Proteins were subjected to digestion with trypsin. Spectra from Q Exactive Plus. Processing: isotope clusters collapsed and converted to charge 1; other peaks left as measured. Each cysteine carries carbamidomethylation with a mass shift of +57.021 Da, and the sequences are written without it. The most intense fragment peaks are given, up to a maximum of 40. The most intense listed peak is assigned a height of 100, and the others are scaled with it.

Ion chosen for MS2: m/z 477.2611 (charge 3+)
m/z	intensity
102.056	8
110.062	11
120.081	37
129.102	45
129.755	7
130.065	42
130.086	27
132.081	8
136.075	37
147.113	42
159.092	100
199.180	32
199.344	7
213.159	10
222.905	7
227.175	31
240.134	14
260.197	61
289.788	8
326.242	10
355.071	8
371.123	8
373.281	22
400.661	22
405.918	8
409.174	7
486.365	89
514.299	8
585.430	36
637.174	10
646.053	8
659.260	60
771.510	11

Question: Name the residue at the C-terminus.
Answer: Lysine (K)

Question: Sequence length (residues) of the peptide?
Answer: It contains 12 residues.

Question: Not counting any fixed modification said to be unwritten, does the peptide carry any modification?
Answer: No modifications to list.

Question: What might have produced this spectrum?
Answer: KEDGNDWVLILK
Confidence: 99%

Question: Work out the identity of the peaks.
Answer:
ion	m/z
immonium E	102.06
y1-18	129.10
y1-17	130.09
y1	147.11
immonium W	159.09
int LI-28	199.18
int VL	213.16
int LI	227.18
b2-18	240.13
y2	260.20
int VLI	326.24
y3	373.28
y4	486.37
y5	585.43
b6	659.26
y6	771.51

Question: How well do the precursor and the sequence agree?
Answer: That is an error of +0.1 ppm, since the calculated m/z is 477.2610.